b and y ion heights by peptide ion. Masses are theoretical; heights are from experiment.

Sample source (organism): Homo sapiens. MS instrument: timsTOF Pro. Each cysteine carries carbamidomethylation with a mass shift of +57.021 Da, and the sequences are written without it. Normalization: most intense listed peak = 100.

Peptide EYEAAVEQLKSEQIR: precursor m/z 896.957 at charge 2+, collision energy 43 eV
293.113	57	b2
416.262	48	y3
422.156	23	b3
493.193	89	b4
545.304	47	y4
564.230	100	b5
632.336	74	y5
663.298	47	b6
760.431	40	y6
792.341	34	b7
873.515	30	y7
920.400	21	b8
1001.574	38	y8
1033.484	21	b9
1130.616	38	y9
1161.579	20	b10
1229.685	9	y10
1248.611	23	b11
1371.759	36	y12

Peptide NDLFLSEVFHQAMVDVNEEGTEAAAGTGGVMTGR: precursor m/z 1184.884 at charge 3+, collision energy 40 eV
232.140	46	y2
333.188	43	y3
343.161	32	b3
464.229	52	y4
490.230	100	b4
524.764	18	y12^2
563.297	28	y5
603.314	17	b5
620.318	81	y6
665.825	34	b11^2
668.320	19	y15^2
677.340	47	y7
690.346	24	b6
701.344	29	b12^2
732.841	38	y16^2
766.864	39	b13^2
778.388	73	y8
816.398	43	b14^2
819.388	18	b7
835.409	69	y9
854.384	68	y18^2
873.911	50	b15^2
906.446	74	y10
918.457	33	b8
923.446	36	b16^2
961.431	34	y20^2
977.483	75	y11
980.467	21	b17^2
1010.966	8	y21^2
1044.988	35	b18^2
1048.520	67	y12
1065.525	36	b9
1109.510	49	b19^2
1112.004	35	y23^2
1138.020	44	b20^2
1177.563	24	y13
1188.544	19	b21^2
1244.563	62	y25^2
1253.066	54	b22^2
1278.611	9	y14
1288.584	45	b23^2
1324.103	32	b24^2
1335.632	21	y15
1359.621	67	b25^2
1388.132	32	b26^2
1401.680	28	b12
1438.656	74	b27^2
1464.675	21	y16
1467.167	27	b28^2
1532.720	22	b13
1545.211	46	b30^2
1631.789	23	b14

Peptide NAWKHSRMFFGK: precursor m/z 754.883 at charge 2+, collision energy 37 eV
498.271	27	y4
629.312	55	y5
637.320	52	b5
724.353	24	b6
785.413	100	y6
1011.494	24	b8

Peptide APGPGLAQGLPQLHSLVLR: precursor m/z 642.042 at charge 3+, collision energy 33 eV
226.119	26	b3
288.203	8	y2
362.727	23	y6^2
380.193	13	b5
387.271	35	y3
419.269	50	y7^2
483.298	20	y8^2
493.277	37	b6
500.355	20	y4
531.825	100	y9^2
564.314	38	b7
587.388	84	y5
588.367	30	y10^2
616.877	29	y11^2
680.907	12	y12^2
692.373	16	b8
712.886	7	b15^2
716.425	30	y13^2
724.446	78	y6
749.394	33	b9
769.428	15	b16^2
772.967	17	y14^2
801.478	11	y15^2
818.962	23	b17^2
837.531	34	y7
850.004	15	y16^2
862.478	55	b10
878.515	69	y17^2
927.041	9	y18^2
965.589	14	y8
1062.642	34	y9
1087.589	13	b12
1175.726	8	y10
1200.674	8	b13
1232.747	7	y11
1431.843	4	y13

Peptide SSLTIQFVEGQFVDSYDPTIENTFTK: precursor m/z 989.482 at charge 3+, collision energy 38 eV
389.203	59	b4
502.287	67	b5
525.777	94	y9^2
610.320	59	y5
708.338	91	y12^2
739.362	100	y6
765.852	83	y13^2
777.414	60	b7
1005.525	49	b9
1045.981	44	y18^2
1050.547	67	y9
1233.079	79	y21^2
1530.696	54	y13

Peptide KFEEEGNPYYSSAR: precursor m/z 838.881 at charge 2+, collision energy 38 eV
276.171	90	b2
333.188	41	y3
405.213	51	b3
420.220	10	y4
534.256	33	b4
583.283	28	y5
663.298	33	b5
720.320	34	b6
746.347	19	y6
834.363	8	b7
843.400	100	y7
957.442	19	y8
1014.464	8	y9
1094.479	23	b9
1143.506	28	y10
1272.549	59	y11
1401.592	19	y12
1548.660	20	y13

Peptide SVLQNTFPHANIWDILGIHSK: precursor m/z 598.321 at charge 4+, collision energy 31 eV
234.145	8	y2
371.204	71	y3
484.288	46	y4
512.764	11	b9^2
541.309	100	y5
542.293	37	b5
605.304	33	b11^2
643.341	33	b6
648.359	35	y11^2
654.393	40	y6
752.407	18	y13^2
767.477	38	y7
790.409	24	b7
800.933	21	y14^2
812.399	43	b14^2
882.504	10	y8
982.013	27	y17^2
1068.584	9	y9

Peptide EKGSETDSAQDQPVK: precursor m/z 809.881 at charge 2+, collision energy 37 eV
315.166	48	b3
343.234	100	y3
471.293	69	y4
531.241	29	b5
586.320	14	y5
714.378	15	y6
747.316	44	b7
785.415	65	y7
834.348	70	b8
872.447	14	y8
905.385	50	b9
987.474	58	y9
1033.443	46	b10
1088.522	50	y10
1148.470	55	b11
1217.564	14	y11
1276.529	14	b12
1361.618	12	y13

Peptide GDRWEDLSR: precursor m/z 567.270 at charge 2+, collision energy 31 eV
262.151	29	y2
375.235	100	y3
490.262	56	y4
515.236	18	b4
619.305	84	y5
644.279	88	b5
759.306	71	b6
805.384	35	y6
872.390	37	b7
959.422	63	b8

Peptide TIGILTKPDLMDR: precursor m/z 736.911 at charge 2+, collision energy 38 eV
272.160	20	b3
385.245	20	b4
498.329	40	b5
534.270	77	y4
746.350	100	y6
874.445	23	y7
939.551	41	b9
975.493	50	y8
1088.577	64	y9
1258.682	50	y11

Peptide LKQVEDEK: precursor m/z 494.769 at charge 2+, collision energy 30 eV
242.186	100	b2
276.155	63	y2
370.245	57	b3
391.182	83	y3
520.225	43	y4
598.356	49	b5
619.293	58	y5
713.383	49	b6
747.352	62	y6
875.447	84	y7

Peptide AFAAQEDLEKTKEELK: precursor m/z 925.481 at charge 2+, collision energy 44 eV
219.113	64	b2
260.197	58	y2
290.150	70	b3
361.187	79	b4
389.239	100	y3
489.246	79	b5
518.282	67	y4
646.377	78	y5
733.315	15	b7
747.425	67	y6
875.520	63	y7
1004.562	51	y8
1117.646	29	y9
1204.584	14	b11
1232.673	14	y10
1461.722	29	b13

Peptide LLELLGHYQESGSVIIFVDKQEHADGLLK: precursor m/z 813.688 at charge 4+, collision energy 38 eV
227.175	98	b2
260.197	85	y2
356.218	82	b3
430.302	77	y4
469.302	22	b4
470.269	26	b8^2
569.814	60	y10^2
616.366	54	y6
627.328	77	y11^2
639.408	26	b6
642.335	32	b11^2
670.846	32	b12^2
676.862	25	y12^2
714.362	67	b13^2
750.396	75	y13^2
753.425	23	y7
776.466	24	b7
806.938	45	y14^2
863.480	46	y15^2
882.468	10	y8
913.015	23	y16^2
985.041	25	y18^2
1010.527	100	y9
1028.557	32	y19^2
1093.079	40	y20^2
1138.621	70	y10
1157.108	11	y21^2
1185.639	38	b21^2
1340.684	43	b12
1352.717	10	y12